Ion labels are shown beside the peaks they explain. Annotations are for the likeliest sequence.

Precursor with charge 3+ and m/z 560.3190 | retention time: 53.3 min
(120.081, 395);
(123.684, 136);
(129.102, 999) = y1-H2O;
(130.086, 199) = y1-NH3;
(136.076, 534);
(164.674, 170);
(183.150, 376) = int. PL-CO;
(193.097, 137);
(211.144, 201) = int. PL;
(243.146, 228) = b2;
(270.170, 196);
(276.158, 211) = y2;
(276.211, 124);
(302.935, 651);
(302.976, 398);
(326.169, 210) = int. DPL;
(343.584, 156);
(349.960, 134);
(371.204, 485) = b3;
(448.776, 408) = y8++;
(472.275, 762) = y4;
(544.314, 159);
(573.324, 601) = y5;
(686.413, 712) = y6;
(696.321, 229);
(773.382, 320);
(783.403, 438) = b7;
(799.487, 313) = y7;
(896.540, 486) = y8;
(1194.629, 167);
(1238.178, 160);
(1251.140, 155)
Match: NKQPVTDPLLTPVEK (99%)
Monoisotopic mass: 1677.9301 Da; Precursor mass error: +3.0 ppm; Share of listed intensity explained: 61%; Organism: Homo sapiens; Observed mass: 1677.935 Da

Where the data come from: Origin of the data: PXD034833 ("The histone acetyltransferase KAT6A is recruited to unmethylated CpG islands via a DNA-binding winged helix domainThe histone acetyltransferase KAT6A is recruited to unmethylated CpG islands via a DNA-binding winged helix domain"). The analysed material came from Homo sapiens. Experimental condition: strain: HEK293; material: cells; extract: FLAG immunoprecipitation. Digestion of the proteins employed trypsin. The mass spectrometer used was Q Exactive HF, with HCD as the fragmentation method.